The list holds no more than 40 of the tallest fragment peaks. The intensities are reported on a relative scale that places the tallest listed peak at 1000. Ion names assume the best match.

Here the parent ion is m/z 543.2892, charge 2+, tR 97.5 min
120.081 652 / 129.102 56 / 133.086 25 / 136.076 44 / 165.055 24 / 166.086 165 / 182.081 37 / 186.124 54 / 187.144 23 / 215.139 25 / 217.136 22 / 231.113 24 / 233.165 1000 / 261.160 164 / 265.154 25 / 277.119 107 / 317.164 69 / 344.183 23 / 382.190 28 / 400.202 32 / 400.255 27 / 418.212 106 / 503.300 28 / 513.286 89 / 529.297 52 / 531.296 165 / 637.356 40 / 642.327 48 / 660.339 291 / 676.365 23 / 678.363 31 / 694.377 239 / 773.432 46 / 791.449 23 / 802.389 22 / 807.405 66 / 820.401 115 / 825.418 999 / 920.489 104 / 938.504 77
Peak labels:
120.08,F immonium
166.09,y1
186.12,GK internal
187.14,TI-CO internal
215.14,TI internal
233.17,a2
261.16,b2
277.12,y2-H2O
317.16,MGK internal
344.18,TIE internal
400.26,GKTI internal
418.21,MGKT internal
637.36,y5
676.37,y6-H2O
678.36,b6
694.38,y6
773.43,b7-H2O
791.45,b7
807.41,y7-H2O
825.42,y7
920.49,b8
938.50,y8
Possible peptides:
#1 FIMGKTIEF - 0.99
Chemical formula: C52H80N10O13S
Error: +1.1 ppm
Share of listed intensity explained: 78%
Backbone bonds with an ion: 7 of 8
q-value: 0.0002
Measured neutral mass: 1084.564 Da

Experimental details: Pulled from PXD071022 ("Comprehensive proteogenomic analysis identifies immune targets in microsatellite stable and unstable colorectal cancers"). Species sampled: Homo sapiens. Experimental condition: material: primary tumor tissue (colon); clinical group: colorectal adenocarcinoma; extract: HLA class I peptides (W6/32 immunoprecipitation). Prep note: protease digestion skipped. What were the spectra measured on? Orbitrap Ascend.